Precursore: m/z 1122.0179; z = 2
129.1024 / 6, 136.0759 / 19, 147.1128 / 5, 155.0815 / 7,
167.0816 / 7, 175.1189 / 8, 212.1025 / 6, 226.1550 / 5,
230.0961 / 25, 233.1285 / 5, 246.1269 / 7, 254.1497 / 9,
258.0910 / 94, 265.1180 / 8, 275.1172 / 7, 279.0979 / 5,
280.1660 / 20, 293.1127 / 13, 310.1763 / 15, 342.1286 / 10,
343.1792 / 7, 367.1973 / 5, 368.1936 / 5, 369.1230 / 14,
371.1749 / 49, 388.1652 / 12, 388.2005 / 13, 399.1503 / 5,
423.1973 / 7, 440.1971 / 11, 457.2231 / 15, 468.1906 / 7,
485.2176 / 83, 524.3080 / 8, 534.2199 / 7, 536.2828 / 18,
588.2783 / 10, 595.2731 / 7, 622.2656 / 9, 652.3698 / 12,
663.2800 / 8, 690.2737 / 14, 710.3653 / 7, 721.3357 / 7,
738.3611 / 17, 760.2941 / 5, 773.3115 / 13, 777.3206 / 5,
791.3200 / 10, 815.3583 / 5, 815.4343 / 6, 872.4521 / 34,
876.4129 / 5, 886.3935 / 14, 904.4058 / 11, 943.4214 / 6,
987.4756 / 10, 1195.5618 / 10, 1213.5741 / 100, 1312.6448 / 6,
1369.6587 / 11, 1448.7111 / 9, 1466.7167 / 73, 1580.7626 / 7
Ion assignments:
mz,ion
129.10,y1-H2O
136.08,imm(Y)
147.11,y1
254.15,PGV internal
265.12,a2
293.11,b2
310.18,y2
342.13,PEN[+0.9840] internal
368.19,NPGV internal
371.17,PC[+57.0215]L internal
388.17,C[+57.0215]LN internal
399.15,PEN[+0.9840]G internal
485.22,PC[+57.0215]LN internal
524.31,y4
595.27,PGVPEN[+0.9840] internal
652.37,y5
663.28,b5
690.27,PEN[+0.9840]GYQ internal
760.29,b6-NH3
777.32,b6
815.43,y6
872.45,y7
987.48,y8
1195.56,y10-H2O
1213.57,y10
1312.64,y11
1369.66,y12
1448.71,y13-H2O
1466.72,y13
1580.76,y14
Top hit: YEPC[+57.0215]LNPGVPEN[+0.9840]GYQTLYK
Reliability: near certain, 99%
Formula: C101H147N23O33S | Calculated mass: 2242.0252 Da | Precursor mass error: -1.8 ppm | Bonds covered: 13 of 18 | Protein match: Seizure 6-like protein 2 (SEZ6L2, Q6UXD5) | Order taken from the database: Y1-E2, P3-L5, P10-E11, T16-L17

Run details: The sample was prepared from Homo sapiens. Conditions of this sample: clinical group: histologically normal; time: fetal; material: brain; extract: basic reversed-phase peptide fractionation; method: basic reversed-phase fractionation, LTQ Orbitrap Elite; fraction: 02. The proteins underwent trypsin digestion. Fragmentation mode: HCD.